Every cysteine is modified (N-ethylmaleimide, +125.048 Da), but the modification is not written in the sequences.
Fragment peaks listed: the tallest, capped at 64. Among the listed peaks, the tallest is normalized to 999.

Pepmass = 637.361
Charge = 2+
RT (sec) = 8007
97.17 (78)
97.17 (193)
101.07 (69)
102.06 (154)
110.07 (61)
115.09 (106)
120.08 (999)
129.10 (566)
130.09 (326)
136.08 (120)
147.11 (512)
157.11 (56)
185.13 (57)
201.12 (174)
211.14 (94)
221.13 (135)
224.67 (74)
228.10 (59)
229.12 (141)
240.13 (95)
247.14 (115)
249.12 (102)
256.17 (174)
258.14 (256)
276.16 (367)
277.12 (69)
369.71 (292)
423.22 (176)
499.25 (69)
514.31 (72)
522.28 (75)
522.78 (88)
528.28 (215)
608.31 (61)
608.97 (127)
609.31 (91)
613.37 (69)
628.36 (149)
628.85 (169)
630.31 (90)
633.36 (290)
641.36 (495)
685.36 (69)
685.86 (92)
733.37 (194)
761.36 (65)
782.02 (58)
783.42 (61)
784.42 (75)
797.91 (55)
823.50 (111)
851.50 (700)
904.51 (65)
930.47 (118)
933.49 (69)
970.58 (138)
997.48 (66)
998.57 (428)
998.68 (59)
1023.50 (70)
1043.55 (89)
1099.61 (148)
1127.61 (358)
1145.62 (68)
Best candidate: RLEEIPLFEK
P(correct): 99%
Modified residues: none; Molecular formula: C59H96N14O17; Matched intensity: 66%; From protein: Eukaryotic translation initiation factor 3 subunit A (eIF3a, Q9VN25); Position in protein: 706-715; Protein's organism: Drosophila melanogaster; Observed mass: 1272.707 Da; Order not shown by the fragments: R1-E4
Assignments: 102.06 immonium E; 120.08 immonium F; 129.10 y1-H2O; 130.09 y1-NH3; 147.11 y1; 211.14 internal IP; 249.12 internal FE-CO; 258.14 y2-H2O; 276.16 y2; 277.12 internal FE; 369.71 b6^2+; 423.22 y3; 528.28 b4; 613.37 a5; 628.36 prec-H2O^2+; 628.85 prec-NH3^2+; 633.36 y5; 641.36 b5; 823.50 a7; 851.50 b7; 970.58 a8; 998.57 b8; 1099.61 a9; 1127.61 b9

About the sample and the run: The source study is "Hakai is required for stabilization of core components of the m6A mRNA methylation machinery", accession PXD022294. The sample was sourced from Drosophila melanogaster. Recorded for this sample: strain: S2R+; material: cells; genotype: control knockdown (lacZ dsRNA). Proteolytic enzyme: trypsin. For these measurements the instrument was Q Exactive Plus and fragmentation was done by HCD.